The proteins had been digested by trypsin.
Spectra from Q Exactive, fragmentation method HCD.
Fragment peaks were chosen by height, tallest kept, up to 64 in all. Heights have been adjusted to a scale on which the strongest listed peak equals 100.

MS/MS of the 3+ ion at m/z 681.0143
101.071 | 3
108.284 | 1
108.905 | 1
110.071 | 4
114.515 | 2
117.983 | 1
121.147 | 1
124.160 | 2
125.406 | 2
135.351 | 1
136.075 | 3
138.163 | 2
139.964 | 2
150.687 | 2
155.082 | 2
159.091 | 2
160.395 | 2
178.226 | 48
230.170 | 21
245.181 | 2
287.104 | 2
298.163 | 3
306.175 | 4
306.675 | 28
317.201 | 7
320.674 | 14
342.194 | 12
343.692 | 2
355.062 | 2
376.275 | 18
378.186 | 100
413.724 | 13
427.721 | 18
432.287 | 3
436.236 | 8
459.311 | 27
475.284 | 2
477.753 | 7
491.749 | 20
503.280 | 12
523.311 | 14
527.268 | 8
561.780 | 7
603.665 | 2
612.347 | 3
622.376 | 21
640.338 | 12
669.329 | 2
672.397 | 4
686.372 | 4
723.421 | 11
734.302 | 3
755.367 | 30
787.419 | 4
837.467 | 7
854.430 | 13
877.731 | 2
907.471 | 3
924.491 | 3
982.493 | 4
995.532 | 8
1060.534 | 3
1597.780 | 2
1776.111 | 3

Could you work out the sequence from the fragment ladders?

The 3+ precursor ion, m/z 681.0143, has neutral mass 2040.021 Da.

y series, C-terminal residue first, counted from water plus a proton (19.018):
y1 376.275: +357.257 = K(+229.16)
y2 523.311: +147.036 = M(+15.99)
y3 686.372: +163.061 = Y
y4 787.419: +101.047 = T
The last y ion falls 1253.61 short of MH+, which corresponds to a stretch that the mass alone does not identify

Take a proton (1.007) as the start and read the b series from the N-terminus:
b1 317.201: +316.194 = S with the terminal +229.16
b2 503.280: +186.079 = W
b3 640.338: +137.058 = H
b4 755.367: +115.029 = D
b5 854.430: +99.063 = V
b6 982.493: +128.063 = Q

From b 982.493, y 787.419 and the neutral mass: 272.12 = a stretch that the mass alone does not identify

Partial sequence: [TMT6plex]-SWHDVQ<272.12>TYM[Oxidation]K[TMT6plex].

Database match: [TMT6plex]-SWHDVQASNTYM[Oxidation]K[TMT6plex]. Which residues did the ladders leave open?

- ASN: calculated 272.112, observed 272.12
The whole peptide comes to 2040.014 Da, against 2040.021 measured.

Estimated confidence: very high
Fragment annotation:
101.071	Imm-Q
110.071	Imm-H
136.075	Imm-Y
159.091	Imm-W
230.170	whole tag
317.201	b1
320.674	b3++
343.692	y3++
376.275	y1
378.186	b4++
427.721	b5++
459.311	y2-CH4SO
475.284	a2
491.749	b6++
503.280	b2
523.311	y2
527.268	b7++
561.780	b8-H2O++
612.347	a3
622.376	y3-CH4SO
640.338	b3
669.329	b10-H2O++
686.372	y3
723.421	y4-CH4SO
755.367	b4
787.419	y4
837.467	y5-CH4SO
854.430	b5
924.491	y6-CH4SO
982.493	b6
995.532	y7-CH4SO